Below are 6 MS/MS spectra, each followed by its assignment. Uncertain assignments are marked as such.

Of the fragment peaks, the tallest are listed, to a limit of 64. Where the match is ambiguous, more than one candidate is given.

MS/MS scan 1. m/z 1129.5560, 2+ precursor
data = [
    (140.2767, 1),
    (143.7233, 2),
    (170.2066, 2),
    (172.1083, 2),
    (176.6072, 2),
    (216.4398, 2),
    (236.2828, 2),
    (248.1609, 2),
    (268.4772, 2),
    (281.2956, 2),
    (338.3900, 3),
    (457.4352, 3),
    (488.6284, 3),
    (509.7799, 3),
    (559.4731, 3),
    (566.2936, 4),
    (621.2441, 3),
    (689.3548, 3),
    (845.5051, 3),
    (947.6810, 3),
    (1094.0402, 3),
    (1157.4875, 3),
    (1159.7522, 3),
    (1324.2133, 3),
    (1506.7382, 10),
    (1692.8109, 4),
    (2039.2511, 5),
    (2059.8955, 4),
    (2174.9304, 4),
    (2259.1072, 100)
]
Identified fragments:
- 1506.7382: y16
- 566.2936: b7
- 1692.8109: y17
- 1094.0402: y23²⁺
- 689.3548: y7
- 248.1609: y2
Top hit: APSGPGVWGDSISSTAVNNAAATK (possible, 60%)

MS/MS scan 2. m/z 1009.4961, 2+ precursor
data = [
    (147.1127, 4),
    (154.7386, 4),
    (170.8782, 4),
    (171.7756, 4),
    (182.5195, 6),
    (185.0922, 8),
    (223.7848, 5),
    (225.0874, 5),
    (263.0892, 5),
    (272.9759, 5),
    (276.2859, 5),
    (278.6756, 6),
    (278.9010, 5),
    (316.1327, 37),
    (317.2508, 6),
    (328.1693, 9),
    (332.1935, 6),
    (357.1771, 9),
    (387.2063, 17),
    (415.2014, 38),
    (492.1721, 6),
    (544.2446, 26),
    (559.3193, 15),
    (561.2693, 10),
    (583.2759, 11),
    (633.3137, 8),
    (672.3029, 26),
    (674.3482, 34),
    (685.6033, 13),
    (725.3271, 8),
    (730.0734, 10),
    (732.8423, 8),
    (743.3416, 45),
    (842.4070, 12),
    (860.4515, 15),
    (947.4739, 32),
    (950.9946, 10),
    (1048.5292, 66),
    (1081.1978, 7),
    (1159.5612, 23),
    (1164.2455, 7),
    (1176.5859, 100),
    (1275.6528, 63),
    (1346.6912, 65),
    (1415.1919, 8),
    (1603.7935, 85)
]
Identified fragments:
- 1176.5859: y11
- 1603.7935: y15
- 1048.5292: y10
- 1346.6912: y13
- 1275.6528: y12
- 743.3416: b7
- 415.2014: b4
- 316.1327: b3
- 674.3482: y6
- 947.4739: y9
- 672.3029: b6
- 544.2446: b5
- 1159.5612: y11-NH3
- 387.2063: a4
- 559.3193: y5
- 860.4515: y8
- 842.4070: b8
- 357.1771: internal VEQ
- 328.1693: internal PMV
- 185.0922: b2
- 725.3271: b7-H2O
- 332.1935: y3
- 147.1127: y1
Top hit: SPMVEQAVQTSSVDNLNAK (confident, 99%)

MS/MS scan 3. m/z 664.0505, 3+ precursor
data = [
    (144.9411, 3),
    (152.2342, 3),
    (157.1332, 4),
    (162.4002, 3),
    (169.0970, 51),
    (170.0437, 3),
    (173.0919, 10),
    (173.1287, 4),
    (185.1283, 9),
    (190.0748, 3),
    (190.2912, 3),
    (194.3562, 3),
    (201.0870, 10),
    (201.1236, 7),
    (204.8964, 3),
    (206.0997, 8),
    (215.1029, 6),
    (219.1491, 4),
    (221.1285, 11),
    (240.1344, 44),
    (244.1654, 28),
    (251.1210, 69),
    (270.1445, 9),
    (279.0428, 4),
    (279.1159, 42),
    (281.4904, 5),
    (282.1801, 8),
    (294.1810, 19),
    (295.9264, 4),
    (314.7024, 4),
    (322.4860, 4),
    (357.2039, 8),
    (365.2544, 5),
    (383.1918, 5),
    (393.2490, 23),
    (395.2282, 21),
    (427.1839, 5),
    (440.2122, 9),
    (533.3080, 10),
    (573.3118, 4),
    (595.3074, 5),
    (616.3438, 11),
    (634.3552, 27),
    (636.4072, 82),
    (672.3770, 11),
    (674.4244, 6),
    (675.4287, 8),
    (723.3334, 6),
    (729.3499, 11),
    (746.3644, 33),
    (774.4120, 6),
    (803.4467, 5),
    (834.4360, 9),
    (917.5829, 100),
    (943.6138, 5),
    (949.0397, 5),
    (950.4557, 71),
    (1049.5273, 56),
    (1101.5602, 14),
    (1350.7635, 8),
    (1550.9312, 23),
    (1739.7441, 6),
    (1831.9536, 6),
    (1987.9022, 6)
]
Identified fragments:
- 917.5829: y9
- 636.4072: y6
- 240.1344: internal PAA
- 244.1654: y2
- 1550.9312: y16
- 393.2490: internal PPVV
- 395.2282: internal PPVT
- 294.1810: internal PPV
- 201.0870: b2
- 533.3080: internal PAAPPV
- 173.0919: a2
- 270.1445: a3
- 440.2122: b5
- 834.4360: b9
- 282.1801: internal PAL
Top hit: AEPAAPPVTPAAPALPPVVPK (probable, 90%)

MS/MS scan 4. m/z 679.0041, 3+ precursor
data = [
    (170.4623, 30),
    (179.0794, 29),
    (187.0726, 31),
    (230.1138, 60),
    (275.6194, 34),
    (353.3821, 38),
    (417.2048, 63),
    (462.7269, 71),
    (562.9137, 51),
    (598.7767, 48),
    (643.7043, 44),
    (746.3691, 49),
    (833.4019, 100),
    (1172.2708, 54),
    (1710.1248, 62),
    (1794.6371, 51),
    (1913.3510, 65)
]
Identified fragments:
- 833.4019: y9
- 462.7269: b10-H2O²⁺
- 417.2048: y9²⁺
- 230.1138: internal AAS
- 746.3691: y8
- 187.0726: b2
Top hit: DASKPTPGTSLFSPSEGAASK (possible, 60%)

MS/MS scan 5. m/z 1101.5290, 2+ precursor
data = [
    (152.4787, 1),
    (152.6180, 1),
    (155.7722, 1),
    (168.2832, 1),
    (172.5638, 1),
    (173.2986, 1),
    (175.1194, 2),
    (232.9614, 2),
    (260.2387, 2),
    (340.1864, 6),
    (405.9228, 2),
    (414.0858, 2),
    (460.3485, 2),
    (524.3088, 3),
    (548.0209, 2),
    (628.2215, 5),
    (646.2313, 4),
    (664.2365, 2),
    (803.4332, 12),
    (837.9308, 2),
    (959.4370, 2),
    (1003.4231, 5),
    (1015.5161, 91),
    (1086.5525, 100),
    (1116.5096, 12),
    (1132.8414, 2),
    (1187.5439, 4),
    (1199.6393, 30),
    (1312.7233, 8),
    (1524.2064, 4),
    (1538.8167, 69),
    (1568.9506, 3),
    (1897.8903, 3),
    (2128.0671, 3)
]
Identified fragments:
- 1086.5525: y10
- 1015.5161: y9
- 1538.8167: y14
- 1199.6393: y11
- 1116.5096: b11
- 803.4332: y7
- 1312.7233: y12
- 340.1864: internal PEL
- 1003.4231: b10
- 646.2313: b7-H2O
- 1187.5439: b12
- 524.3088: internal PELIA
- 664.2365: b7
- 175.1194: y1
Top hit: GTDSTSDPELIAPDTSQALQR (probable, 90%)

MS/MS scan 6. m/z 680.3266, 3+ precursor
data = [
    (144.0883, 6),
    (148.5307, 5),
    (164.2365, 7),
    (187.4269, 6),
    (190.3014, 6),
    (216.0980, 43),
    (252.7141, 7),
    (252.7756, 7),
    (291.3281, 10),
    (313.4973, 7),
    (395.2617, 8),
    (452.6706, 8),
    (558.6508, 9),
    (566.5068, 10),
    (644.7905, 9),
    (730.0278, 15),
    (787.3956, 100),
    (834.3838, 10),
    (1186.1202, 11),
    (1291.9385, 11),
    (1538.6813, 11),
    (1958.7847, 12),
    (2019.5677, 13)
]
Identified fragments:
- 787.3956: y8
- 216.0980: b2
- 834.3838: y16²⁺
- 144.0883: y3-H2O²⁺
Top hit: SQVGPEDPQSQVGPEQAASK (possible, 60%)

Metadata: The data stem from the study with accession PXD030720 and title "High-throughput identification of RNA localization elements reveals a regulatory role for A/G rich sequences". The analysed material came from Mus musculus. Proteins were cut into peptides with trypsin. Instrument for these spectra: Q Exactive HF. Note that fragments of known charge are reported as if singly charged.